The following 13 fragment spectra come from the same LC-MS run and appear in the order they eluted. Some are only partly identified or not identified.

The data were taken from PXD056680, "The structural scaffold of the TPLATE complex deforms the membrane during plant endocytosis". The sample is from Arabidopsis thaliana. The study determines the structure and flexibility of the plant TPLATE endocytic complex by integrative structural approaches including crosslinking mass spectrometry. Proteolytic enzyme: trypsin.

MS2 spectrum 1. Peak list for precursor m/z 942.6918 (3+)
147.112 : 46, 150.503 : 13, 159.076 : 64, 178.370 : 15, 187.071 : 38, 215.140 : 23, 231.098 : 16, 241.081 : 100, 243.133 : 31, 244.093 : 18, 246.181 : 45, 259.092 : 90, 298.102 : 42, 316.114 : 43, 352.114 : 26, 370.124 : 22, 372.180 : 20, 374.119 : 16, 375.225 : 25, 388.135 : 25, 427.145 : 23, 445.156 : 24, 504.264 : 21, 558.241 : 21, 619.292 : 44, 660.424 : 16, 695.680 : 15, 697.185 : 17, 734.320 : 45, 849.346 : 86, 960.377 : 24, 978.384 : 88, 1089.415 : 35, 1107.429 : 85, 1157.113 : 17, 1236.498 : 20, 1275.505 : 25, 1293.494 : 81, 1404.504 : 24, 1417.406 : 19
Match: no peptide assigned

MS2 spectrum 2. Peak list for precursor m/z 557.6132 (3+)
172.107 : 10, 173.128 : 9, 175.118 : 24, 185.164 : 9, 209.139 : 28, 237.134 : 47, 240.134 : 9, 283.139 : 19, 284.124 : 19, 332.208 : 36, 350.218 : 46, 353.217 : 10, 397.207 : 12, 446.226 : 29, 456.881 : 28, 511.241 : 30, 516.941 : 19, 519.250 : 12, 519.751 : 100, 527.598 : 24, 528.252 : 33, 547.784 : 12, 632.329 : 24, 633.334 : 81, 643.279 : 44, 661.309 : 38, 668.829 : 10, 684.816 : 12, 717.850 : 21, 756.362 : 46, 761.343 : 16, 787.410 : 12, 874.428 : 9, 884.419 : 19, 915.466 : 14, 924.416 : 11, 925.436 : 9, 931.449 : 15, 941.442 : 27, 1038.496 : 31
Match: HVIPADPGQLDSHER (99%)
Ion assignments: y1 175.118; a2 209.139; b2 237.134; internal PGQ 283.139; internal PAD 284.124; b3-H2O 332.208; b3 350.218; internal IPAD 397.207; y9-NH3^2 511.241; y9^2 519.751; y4 528.252; b6 633.334; y5 643.279; y12^2 661.309; y13^2 717.850; y6 756.362; b8 787.410; y7 884.419; b9 915.466; y8-NH3 924.416; y8 941.442; y9 1038.496

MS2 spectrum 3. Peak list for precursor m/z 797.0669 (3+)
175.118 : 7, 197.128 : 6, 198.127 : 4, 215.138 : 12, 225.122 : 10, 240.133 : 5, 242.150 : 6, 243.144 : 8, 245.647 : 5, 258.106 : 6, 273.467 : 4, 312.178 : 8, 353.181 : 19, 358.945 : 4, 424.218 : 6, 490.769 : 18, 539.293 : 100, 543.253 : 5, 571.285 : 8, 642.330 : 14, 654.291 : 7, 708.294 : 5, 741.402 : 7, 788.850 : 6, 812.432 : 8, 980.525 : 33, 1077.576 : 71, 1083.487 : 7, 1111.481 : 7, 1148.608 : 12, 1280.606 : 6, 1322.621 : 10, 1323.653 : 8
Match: ELQAEQNNSNLAPPAAVATH[Carbamidomethyl]TR (40%)
Ion assignments: y1 175.118; a2 215.138; b2-H2O 225.122; internal PAA 240.133; internal LQ 242.150; internal EQ 258.106; b3-H2O 353.181; b4-H2O 424.218; y9^2 490.769; y10^2 539.293; y4 571.285; y5 642.330; y6 741.402; y7 812.432; y9 980.525; y10 1077.576; b10-NH3 1111.481; y11 1148.608

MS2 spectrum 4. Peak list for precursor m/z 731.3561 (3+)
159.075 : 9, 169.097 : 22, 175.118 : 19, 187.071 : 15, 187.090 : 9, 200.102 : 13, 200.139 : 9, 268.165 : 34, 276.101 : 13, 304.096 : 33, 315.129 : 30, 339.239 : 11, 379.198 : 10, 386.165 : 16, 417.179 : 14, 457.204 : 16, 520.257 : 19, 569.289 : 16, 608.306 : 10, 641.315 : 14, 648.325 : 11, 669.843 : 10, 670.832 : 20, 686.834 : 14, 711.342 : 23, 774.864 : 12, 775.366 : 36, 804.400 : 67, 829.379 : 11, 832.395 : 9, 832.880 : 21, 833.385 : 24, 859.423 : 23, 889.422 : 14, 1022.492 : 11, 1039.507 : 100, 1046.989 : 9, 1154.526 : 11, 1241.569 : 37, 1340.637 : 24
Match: GEQAAQPAVVSDPLGMH[Carbamidomethyl]NASR (70%)
Ion assignments: a2 159.075; internal PA 169.097; y1 175.118; b2 187.071; internal QA 200.102; internal PAV 268.165; b3 315.129; b4 386.165; b5 457.204; y9^2 520.257; internal PAVVSD 569.289; y5 641.315; y13-H2O^2 711.342; y15^2 804.400; y7 829.379; y16-H2O^2 859.423; y9-NH3 1022.492; y9 1039.507; y10 1154.526; y11 1241.569; y12 1340.637

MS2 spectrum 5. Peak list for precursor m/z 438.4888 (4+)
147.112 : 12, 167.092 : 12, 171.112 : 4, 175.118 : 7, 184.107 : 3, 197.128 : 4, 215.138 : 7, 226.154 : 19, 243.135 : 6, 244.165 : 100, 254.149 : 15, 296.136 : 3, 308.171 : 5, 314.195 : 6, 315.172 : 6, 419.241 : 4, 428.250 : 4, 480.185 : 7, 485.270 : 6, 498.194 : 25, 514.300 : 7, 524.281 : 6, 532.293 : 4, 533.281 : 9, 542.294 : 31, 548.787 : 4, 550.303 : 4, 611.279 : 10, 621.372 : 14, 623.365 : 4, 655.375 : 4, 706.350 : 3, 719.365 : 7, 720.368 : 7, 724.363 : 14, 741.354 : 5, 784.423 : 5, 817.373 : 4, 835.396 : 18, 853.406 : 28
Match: KEGLGGLELLH[Carbamidomethyl]TSDPK (65%) or KEGLGGLELLHTSD[Carbamidomethyl]PK (5%)
Positional isomers that this scan does not fully resolve.
Ion assignments (first sequence): y1 147.112; internal GL 171.112; internal LE-CO 215.138; y2-H2O 226.154; internal LE 243.135; y2 244.165; internal H[Carbamidomethyl]T 296.136; internal LH[Carbamidomethyl] 308.171; b3 315.172; b4 428.250; b5 485.270; internal H[Carbamidomethyl]TSD 498.194; a6 514.300; b6-H2O 524.281; b6 542.294; y9^2 548.787; b7 655.375; y6 741.354; b8 784.423

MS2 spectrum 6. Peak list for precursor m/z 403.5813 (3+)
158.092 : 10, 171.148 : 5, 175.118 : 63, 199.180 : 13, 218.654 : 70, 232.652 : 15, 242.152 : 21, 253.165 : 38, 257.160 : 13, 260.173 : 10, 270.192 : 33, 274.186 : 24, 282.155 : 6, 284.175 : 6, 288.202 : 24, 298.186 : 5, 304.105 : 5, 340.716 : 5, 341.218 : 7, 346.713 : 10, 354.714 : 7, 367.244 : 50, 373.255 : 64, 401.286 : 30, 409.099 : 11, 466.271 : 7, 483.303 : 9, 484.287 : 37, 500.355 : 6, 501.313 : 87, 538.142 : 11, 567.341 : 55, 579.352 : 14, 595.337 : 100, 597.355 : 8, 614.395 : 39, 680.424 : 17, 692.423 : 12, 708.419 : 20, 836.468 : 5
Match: LRPPMLQVVR (99%)
Ion assignments: y1-NH3 158.092; y1 175.118; b4^2 232.652; b2-NH3 253.165; y2-NH3 257.160; b2 270.192; y2 274.186; internal LQV 341.218; b6^2 354.714; b3 367.244; y3 373.255; y4-H2O 483.303; y4-NH3 484.287; y4 501.313; a5 567.341; b5 595.337; y5 614.395; a6 680.424; b6 708.419

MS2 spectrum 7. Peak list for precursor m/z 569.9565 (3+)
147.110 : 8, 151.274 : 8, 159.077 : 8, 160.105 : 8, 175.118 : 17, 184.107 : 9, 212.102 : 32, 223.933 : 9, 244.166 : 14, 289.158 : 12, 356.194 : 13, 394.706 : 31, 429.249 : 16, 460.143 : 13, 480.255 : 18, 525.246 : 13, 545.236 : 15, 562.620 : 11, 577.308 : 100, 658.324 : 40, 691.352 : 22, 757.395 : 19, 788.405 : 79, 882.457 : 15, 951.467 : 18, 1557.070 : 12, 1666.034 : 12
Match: [Carbamyl]-LMEQLVYPNPAAYR (85%)
Ion assignments: y1 175.118; internal PN-CO 184.107; internal PN 212.102; y5^2 289.158; y7^2 394.706; y4 480.255; b4 545.236; y5 577.308; b5 658.324; y6 691.352; b6 757.395; y7 788.405; y8 951.467

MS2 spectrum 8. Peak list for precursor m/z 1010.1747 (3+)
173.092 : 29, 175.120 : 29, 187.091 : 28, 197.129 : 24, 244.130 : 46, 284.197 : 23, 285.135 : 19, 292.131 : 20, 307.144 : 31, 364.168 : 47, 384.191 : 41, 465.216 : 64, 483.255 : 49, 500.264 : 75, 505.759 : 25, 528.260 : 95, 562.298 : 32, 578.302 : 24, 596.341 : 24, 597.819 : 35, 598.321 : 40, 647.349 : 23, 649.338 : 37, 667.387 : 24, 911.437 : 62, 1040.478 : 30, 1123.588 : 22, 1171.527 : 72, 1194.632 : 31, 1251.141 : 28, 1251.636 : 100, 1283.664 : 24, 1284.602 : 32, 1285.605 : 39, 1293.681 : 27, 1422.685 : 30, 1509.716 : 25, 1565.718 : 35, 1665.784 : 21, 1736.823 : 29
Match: TAAFHPSQAVIAVAVGSHIMEFDALTGC[Carbamidomethyl]K (99%)
Ion assignments: b2 173.092; b3 244.130; internal AVI 284.197; internal FH 285.135; y2 307.144; y3 364.168; internal PSQA 384.191; y4 465.216; internal PSQAV 483.255; a5 500.264; b10^2 505.759; b5 528.260; b11^2 562.298; y5 578.302; internal PSQAVI 596.341; b12^2 597.819; b12^2+i 598.321; b13^2 647.349; y6 649.338; b9 911.437; y9 1040.478; b11 1123.588; y10 1171.527; b12 1194.632; y24^2 1251.141; y11 1284.602; y11+i 1285.605; b13 1293.681; y14 1565.718

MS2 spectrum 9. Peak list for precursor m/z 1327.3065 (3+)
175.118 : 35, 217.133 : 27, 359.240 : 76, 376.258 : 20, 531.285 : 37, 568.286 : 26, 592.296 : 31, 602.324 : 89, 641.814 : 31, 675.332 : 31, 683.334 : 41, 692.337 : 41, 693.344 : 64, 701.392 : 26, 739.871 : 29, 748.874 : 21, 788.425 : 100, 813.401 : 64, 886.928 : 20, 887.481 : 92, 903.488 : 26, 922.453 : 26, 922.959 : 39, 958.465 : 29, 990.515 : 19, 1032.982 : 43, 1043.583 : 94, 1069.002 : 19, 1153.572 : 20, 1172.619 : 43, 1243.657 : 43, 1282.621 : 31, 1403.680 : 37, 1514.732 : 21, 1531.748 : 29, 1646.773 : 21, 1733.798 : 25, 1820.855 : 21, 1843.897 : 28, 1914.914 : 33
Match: GHFHLTPLSYETLEFAAPFSSDQC[Carbamidomethyl]AEGVVSVAGDALR via the M+1 peak (99%)
Ion assignments: y1 175.118; y3 359.240; y5 531.285; b10-H2O^2 568.286; b5 592.296; y6 602.324; b11^2 641.814; b6-H2O 675.332; b12-H2O^2 683.334; b12^2 692.337; b6 693.344; y7 701.392; b13-H2O^2 739.871; b13^2 748.874; y8 788.425; b14^2 813.401; b15^2 886.928; y9 887.481; b8 903.488; b16^2 922.453; b16^2+i 922.959; b9 990.515; y20^2 1032.982; y11 1043.583; b10 1153.572; y12 1172.619; y13 1243.657; b11 1282.621; y14 1403.680; y15-NH3 1514.732; y15 1531.748; y16 1646.773; y17 1733.798; y18 1820.855; b16 1843.897; b17 1914.914

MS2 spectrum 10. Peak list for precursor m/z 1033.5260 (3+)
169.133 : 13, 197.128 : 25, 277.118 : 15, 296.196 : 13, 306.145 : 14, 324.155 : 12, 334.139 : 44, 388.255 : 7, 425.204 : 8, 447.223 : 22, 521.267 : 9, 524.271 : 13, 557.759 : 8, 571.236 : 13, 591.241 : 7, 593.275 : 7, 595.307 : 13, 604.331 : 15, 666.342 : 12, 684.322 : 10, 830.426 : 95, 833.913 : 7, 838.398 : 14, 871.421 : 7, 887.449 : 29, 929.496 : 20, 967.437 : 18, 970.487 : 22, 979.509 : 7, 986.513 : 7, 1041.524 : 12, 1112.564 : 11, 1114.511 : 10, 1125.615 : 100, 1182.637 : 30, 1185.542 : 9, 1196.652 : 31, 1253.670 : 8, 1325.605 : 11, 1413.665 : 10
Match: [Carbamidomethyl]-FELPPETVAAGDEFAASLAPVVPESEQLK (35%)
Ion assignments: internal PV-CO 169.133; internal PV 197.128; internal EF 277.118; internal PVV 296.196; a2 306.145; internal PPE 324.155; b2 334.139; y3 388.255; internal PPET 425.204; b3 447.223; internal PPETV 524.271; internal PESEQ 571.236; internal PPETVA 595.307; y5 604.331; internal PESEQL 684.322; y7 830.426; b7 871.421; y8 929.496; b8 970.487; b9 1041.524; b10 1112.564; y10 1125.615; y11 1196.652; b13 1413.665

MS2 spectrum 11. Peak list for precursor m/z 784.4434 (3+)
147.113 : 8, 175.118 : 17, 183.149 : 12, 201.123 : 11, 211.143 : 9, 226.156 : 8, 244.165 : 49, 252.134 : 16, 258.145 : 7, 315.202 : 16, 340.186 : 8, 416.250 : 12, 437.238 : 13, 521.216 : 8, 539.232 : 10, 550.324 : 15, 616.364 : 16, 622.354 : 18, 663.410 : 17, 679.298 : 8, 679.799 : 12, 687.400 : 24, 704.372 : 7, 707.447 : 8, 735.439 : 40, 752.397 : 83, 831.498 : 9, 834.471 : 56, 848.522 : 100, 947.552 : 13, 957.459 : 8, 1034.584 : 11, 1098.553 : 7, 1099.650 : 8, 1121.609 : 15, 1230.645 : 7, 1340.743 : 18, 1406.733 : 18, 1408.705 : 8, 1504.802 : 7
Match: [Carbamidomethyl]-KPPIEILPPGMSSIFASITAPK (70%)
Ion assignments: y1 147.113; internal PI-CO 183.149; internal SI 201.123; internal PI 211.143; y2-H2O 226.156; y2 244.165; internal PPG 252.134; y3 315.202; internal PIE 340.186; y4 416.250; internal PPIE 437.238; b10^2 550.324; y6 616.364; b5 622.354; internal PPIEIL 663.410; y7 687.400; a6 707.447; b6 735.439; y15^2 752.397; b7-NH3 831.498; y8 834.471; b7 848.522; y9 947.552; y10 1034.584; b10 1099.650; y11 1121.609; y14 1406.733

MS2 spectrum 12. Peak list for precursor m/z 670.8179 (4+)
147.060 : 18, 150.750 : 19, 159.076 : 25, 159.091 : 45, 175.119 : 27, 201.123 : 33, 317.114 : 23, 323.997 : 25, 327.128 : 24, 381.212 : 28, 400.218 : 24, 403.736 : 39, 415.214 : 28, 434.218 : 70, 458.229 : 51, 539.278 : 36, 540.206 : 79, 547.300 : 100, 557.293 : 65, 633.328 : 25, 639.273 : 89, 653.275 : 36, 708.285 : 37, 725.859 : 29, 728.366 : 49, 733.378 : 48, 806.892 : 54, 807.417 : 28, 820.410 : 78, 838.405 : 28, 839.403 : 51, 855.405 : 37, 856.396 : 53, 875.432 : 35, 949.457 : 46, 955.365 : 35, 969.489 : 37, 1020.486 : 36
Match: SAADLVIESLEQ[Deamidated]DGTEAESWLC[Carbamidomethyl]VR via the M+1 peak (80%) or SAADLVIESLEQDGTEAESWLC[Carbamidomethyl]VR via the M+2 peak (10%)
Deamidation and a 13C precursor both add about 1 Da.
Ion assignments (first sequence): b2 159.076; imm(W) 159.091; y1 175.119; internal SL 201.123; b4-H2O 327.128; y3 434.218; b5 458.229; b6-H2O 539.278; y4 547.300; b6 557.293; y5 733.378; y6 820.410; y7 949.457; y8 1020.486

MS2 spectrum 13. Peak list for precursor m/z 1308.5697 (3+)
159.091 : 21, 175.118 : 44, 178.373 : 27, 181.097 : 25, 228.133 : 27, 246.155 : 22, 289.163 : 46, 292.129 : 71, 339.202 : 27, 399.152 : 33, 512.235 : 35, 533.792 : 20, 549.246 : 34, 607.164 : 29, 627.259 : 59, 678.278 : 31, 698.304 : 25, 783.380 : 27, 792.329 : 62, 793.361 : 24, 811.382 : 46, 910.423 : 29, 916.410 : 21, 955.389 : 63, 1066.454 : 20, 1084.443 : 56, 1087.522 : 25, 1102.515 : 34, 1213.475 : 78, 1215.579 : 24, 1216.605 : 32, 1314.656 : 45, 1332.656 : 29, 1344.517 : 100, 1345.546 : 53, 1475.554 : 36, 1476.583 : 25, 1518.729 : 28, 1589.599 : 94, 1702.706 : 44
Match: YQLPGEDLDALVSVSC[Carbamidomethyl]DEDLLNMMEEYNEMENR via the M+2 peak (99%)
Ion assignments: y1 175.118; internal LN 228.133; y2 289.163; b2 292.129; internal QLP 339.202; internal PGED 399.152; internal PGEDL 512.235; y4 549.246; internal PGEDLD 627.259; y5 678.278; y6 792.329; y7 955.389; y8 1084.443; b10 1102.515; y9 1213.475; b11 1215.579; b12 1314.656; y10 1344.517; y22-NH3^2 1345.546; y11 1475.554; y12 1589.599; y13 1702.706